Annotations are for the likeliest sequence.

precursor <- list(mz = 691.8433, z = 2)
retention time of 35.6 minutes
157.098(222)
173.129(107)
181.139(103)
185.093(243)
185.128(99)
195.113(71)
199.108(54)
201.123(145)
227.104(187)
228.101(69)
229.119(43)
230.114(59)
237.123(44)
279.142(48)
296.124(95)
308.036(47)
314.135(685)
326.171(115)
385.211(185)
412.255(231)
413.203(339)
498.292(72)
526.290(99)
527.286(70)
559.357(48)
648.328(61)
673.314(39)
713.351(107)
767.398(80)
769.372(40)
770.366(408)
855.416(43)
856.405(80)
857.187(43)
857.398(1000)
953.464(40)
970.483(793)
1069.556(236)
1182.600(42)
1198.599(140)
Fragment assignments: 185.128 -> y1 +R(+10.01), 412.255 -> y4 +GAV, 527.286 -> y5 +D, 713.351 -> y7 +GE, 770.366 -> y8 +G, 857.398 -> y9 +S, 970.483 -> y10 +L, 1069.556 -> y11 +V, 1198.599 -> y12 +E, 648.328 -> y13^2+ +P, 185.093 -> b2 +SP, 314.135 -> b3 +E, 413.203 -> b4 +V, 526.290 -> b5 +L, 856.405 -> b9, 953.464 -> y10-NH3, 296.124 -> b3-H2O, 157.098 -> a2, 385.211 -> a4, 498.292 -> a5, 173.129 -> int. LS-CO, 199.108 -> int. PE-CO, 201.123 -> int. LS, 227.104 -> int. PE, 229.119 -> int. EV, 326.171 -> int. PEV
Putative peptide: SPEVLSGGEDGAVR(+10.01)
Conf.: secure, 99%
Calculated mass: 1381.6713 Da | Mass error: +0.5 ppm | Bond coverage: 10 of 13 | Observed mass: 1381.672 Da

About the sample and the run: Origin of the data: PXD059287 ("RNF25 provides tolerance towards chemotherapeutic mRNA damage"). The sample was taken from Homo sapiens. Conditions of this sample: strain: HAP1; material: cells; dose: 5 µM; time: 4 hours; extract: diGly (ubiquitin remnant) peptide enrichment. The proteins underwent trypsin digestion. Setup: Q Exactive Plus, HCD.